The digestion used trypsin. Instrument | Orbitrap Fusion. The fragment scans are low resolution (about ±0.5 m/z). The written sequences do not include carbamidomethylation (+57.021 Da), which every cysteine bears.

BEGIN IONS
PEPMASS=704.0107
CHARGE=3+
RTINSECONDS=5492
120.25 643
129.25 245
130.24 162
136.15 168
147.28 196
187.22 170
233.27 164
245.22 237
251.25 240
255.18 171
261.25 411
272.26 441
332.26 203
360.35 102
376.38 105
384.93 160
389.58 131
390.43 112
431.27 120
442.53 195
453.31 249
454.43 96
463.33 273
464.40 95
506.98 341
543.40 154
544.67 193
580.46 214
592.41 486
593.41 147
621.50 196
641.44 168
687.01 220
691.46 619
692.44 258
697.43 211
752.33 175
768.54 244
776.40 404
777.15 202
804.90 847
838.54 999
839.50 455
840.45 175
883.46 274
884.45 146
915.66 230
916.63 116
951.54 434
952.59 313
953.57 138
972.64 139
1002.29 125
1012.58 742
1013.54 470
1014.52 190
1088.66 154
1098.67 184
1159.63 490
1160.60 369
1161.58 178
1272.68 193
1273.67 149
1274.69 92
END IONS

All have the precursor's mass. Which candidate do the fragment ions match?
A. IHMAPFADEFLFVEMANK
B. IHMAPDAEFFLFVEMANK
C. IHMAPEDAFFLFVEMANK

Answer A: IHMAPFADEFLFVEMANK. How many b and y ions does each candidate match? 21 for A, 16 for B and 16 for C.

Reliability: 99%
Fragment assignments: y1 = 147.28, y2 = 261.25, y3 = 332.26, y4 = 463.33, y5 = 592.41, y6 = 691.46, y7 = 838.54, y8 = 951.54, y9 = 1098.67, b2 = 251.25, b4 = 453.31, b6 = 697.43, b7 = 768.54, b7++ = 384.93, b8 = 883.46, b8++ = 442.53, b9 = 1012.58, b9++ = 506.98, b10 = 1159.63, b10++ = 580.46, b11 = 1272.68, y1-H2O = 129.25, b2-H2O = 233.27, imm F = 120.25, b4 isotope = 454.43, y4 isotope = 464.40, y5 isotope = 593.41, y6 isotope = 692.44, y7 isotope = 839.50, b8 isotope = 884.45, y8 isotope = 952.59, b9 isotope = 1013.54, b10 isotope = 1160.60, b11 isotope = 1273.67